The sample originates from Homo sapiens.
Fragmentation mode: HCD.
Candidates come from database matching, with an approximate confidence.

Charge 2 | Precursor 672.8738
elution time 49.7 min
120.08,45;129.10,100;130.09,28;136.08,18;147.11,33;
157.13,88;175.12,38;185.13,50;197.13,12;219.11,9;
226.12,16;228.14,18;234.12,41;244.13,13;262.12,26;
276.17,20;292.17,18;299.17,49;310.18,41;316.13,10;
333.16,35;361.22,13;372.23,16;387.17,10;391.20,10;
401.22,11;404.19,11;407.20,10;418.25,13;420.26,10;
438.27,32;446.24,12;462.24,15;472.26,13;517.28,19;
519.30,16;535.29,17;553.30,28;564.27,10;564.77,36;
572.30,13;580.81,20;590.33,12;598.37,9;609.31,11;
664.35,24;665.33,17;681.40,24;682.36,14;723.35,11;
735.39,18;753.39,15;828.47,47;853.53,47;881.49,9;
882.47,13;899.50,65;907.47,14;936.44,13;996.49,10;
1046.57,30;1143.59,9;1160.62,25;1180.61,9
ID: ALNFAFKDKYK - 99%
Modified residues: none
Molecular formula: C65H97N15O16
Theoretical neutral mass: 1343.7238 Da
Error: +6.9 ppm
Precursor neutral mass: 1343.733 Da
Residues whose order the peaks leave open: A1-L2
Fragment annotation: 147.11 y1; 310.18 y2; 438.27 y3; 553.30 y4; 681.40 y5; 828.47 y6; 899.50 y7; 1046.57 y8; 1160.62 y9; 580.81 y9^2; 185.13 b2; 299.17 b3; 446.24 b4; 517.28 b5; 664.35 b6; 907.47 b8; 129.10 y1-H2O; 130.09 y1-NH3; 292.17 y2-H2O; 420.26 y3-H2O; 535.29 y4-H2O; 881.49 y7-H2O; 1143.59 y9-NH3; 1180.61 b10-H2O; 157.13 a2; 418.25 a4; 219.11 FA internal; 228.14 LN internal; 234.12 NF-CO internal; 244.13 KD internal; 262.12 NF internal; 276.17 FK internal; 333.16 NFA internal; 372.23 KDK internal; 391.20 FKD internal; 407.20 DKY internal; 462.24 AFKD internal; 519.30 FKDK internal; 120.08 imm. F; 136.08 imm. Y